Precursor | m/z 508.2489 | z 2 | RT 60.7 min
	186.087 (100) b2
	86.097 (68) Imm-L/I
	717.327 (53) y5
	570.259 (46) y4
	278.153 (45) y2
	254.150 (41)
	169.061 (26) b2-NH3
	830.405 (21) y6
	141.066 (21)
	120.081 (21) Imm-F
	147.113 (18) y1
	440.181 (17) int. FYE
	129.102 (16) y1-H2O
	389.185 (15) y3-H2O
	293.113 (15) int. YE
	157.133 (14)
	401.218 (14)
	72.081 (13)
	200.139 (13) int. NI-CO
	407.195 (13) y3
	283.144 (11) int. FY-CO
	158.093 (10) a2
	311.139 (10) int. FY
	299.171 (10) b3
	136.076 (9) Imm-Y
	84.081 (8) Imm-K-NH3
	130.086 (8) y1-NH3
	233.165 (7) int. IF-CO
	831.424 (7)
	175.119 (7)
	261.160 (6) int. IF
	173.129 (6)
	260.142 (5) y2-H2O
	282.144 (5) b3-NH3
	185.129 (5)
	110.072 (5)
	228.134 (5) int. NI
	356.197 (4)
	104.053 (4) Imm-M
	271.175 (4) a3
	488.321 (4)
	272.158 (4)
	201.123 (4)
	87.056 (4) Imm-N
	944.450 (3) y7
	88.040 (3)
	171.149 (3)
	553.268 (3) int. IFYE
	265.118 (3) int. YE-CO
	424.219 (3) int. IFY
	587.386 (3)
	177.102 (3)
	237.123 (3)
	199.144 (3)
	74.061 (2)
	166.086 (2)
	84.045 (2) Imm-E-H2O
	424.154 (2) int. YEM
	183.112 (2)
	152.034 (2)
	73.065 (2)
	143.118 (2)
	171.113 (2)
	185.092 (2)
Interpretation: ANIFYEMK (99%)
Modified residues: none
Precursor mass error: -1.2 ppm
Matched intensity: 77%
Bond coverage: 7 of 7
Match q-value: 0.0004
Neutral mass: 1014.483 Da
Order not shown by the fragments: none

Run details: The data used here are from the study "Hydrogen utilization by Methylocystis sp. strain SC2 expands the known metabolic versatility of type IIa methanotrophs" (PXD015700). Sample from Methylocystis hydrogenophila. The study tests whether the type IIa methanotroph Methylocystis sp. strain SC2 can use hydrogen together with methane to raise biomass and protein yield. Cultures were grown at different CH4/O2 ratios with or without added H2, and their proteomes were compared by label-free proteomics. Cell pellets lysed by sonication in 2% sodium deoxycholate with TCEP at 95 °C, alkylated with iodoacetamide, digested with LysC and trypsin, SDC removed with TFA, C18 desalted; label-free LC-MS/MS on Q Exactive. Recorded for this sample: strain: SC2; material: cells. For digestion, trypsin was used. These spectra were measured on Q Exactive.